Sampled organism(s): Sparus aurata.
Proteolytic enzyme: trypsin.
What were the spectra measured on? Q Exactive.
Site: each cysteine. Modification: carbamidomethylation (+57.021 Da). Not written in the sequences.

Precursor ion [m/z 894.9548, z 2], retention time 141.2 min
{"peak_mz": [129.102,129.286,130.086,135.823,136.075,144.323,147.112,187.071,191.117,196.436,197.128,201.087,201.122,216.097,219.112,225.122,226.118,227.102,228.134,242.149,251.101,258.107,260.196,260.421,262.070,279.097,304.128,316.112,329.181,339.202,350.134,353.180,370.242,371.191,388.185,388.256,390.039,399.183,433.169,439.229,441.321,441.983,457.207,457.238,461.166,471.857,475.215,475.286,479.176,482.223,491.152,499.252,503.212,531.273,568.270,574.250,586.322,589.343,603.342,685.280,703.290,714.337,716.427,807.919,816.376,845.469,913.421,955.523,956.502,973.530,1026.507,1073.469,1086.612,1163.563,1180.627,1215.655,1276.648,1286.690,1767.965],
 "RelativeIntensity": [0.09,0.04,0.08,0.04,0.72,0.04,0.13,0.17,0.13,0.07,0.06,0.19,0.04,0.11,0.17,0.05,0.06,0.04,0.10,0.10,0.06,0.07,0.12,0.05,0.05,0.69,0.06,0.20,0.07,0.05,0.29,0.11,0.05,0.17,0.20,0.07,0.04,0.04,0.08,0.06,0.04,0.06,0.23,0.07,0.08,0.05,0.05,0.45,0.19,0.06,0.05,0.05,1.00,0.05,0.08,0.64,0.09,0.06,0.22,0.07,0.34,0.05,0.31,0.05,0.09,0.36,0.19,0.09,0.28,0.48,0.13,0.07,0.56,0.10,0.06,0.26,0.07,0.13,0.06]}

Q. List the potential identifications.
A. [Gln->pyro-Glu]-QIYDAEIQELQSQIK (prob. 99%)

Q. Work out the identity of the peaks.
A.
- y1-H2O, 129.102
- y1-NH3, 130.086
- Y immonium, 136.075
- y1, 147.112
- internal-DA, 187.071
- a2, 197.128
- internal-AE, 201.087
- internal-QS, 216.097
- b2, 225.122
- internal-IQ, 242.149
- internal-YD-CO, 251.101
- internal-QE, 258.107
- y2, 260.196
- internal-YD, 279.097
- internal-DAE, 316.112
- internal-LQS, 329.181
- internal-YDA, 350.134
- internal-EIQ-H2O, 353.180
- y3-H2O, 370.242
- internal-EIQ, 371.191
- b3, 388.185
- y3, 388.256
- internal-LQSQ, 457.238
- a4, 475.215
- y4, 475.286
- internal-YDAE, 479.176
- internal-QELQ, 499.252
- b4, 503.212
- b5, 574.250
- y5-NH3, 586.322
- y5, 603.342
- b6-H2O, 685.280
- b6, 703.290
- y6, 716.427
- b7, 816.376
- y7, 845.469
- y8-H2O, 955.523
- y8-NH3, 956.502
- y8, 973.530
- b9, 1073.469
- y9, 1086.612
- y10, 1215.655
- y11, 1286.690

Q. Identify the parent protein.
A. Keratin, type II cytoskeletal 8-like (LOC115583920, A0A671XHD7), residues 295 to 309.

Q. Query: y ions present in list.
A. y1, y2, y3, y4, y5, y6, y7, y8, y9, y10 and y11.

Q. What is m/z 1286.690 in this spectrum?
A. m/z 1286.690 represents y11, namely the last 11 residues (AEIQELQSQIK), charge 1+.